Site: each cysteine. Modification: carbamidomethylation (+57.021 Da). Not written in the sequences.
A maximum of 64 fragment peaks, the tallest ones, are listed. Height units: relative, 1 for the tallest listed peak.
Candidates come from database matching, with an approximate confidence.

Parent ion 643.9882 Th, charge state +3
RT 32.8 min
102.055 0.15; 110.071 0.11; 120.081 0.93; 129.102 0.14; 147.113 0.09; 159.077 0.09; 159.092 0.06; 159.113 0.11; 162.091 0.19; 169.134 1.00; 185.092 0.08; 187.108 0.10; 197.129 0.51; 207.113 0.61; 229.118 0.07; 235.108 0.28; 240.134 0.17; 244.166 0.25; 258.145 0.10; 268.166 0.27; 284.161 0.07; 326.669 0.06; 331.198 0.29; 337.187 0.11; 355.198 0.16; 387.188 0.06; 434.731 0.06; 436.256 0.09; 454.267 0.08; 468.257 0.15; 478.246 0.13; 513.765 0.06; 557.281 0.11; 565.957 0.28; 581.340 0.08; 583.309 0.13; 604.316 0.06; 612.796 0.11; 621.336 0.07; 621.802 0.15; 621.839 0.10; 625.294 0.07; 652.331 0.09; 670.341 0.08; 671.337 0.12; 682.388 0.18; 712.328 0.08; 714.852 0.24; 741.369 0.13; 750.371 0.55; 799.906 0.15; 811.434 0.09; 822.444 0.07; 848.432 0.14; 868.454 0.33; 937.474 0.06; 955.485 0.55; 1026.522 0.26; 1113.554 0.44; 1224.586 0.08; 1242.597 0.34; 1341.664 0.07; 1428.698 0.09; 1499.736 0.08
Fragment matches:
PV-CO internal 169.134
F immonium 120.081
a2 207.113
y9 955.485
y15++ 750.371
PV internal 197.129
y11 1113.554
y12 1242.597
y8 868.454
y3 331.198
b2 235.108
y17+++ 565.957
PVA internal 268.166
y10 1026.522
y2 244.166
y14++ 714.852
y6 682.388
VAS-H2O internal 240.134
SPVA internal 355.198
y4 468.257
E immonium 102.055
y12++ 621.802
y16++ 799.906
y17++ 848.432
y1-H2O 129.102
y9++ 478.246
PVASVE internal 583.309
y15-H2O++ 741.369
y13++ 671.337
SV-CO internal 159.113
y12-H2O++ 612.796
H immonium 110.071
y11++ 557.281
VAS internal 258.145
SV internal 187.108
y1 147.113
y7 811.434
AS internal 159.077
y14 1428.698
y5 581.340
y12-H2O 1224.586
PVASV internal 454.267
SP internal 185.092
y15 1499.736
SPV internal 284.161
y13 1341.664
VE internal 229.118
y9-H2O 937.474
y8++ 434.731
ASVE internal 387.188
y10++ 513.765
Candidate sequences: {"FSPVASVESASGETLHSPK": "99%"}
Modified residues: none | Theoretical neutral mass: 1928.9480 Da | Explained intensity: 91% | Bond coverage: 17 of 18 | Protein: Alpha-2-HS-glycoprotein (Ahsg, P29699) | Organism: Mus musculus | Observed mass: 1928.943 Da | Order taken from the database: F1-S2

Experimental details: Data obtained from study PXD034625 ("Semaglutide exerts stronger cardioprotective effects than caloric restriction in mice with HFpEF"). The biological source of the sample is Mus musculus. Sample details: material: blood plasma. Proteins were proteolysed with trypsin. Fragmentation type: HCD.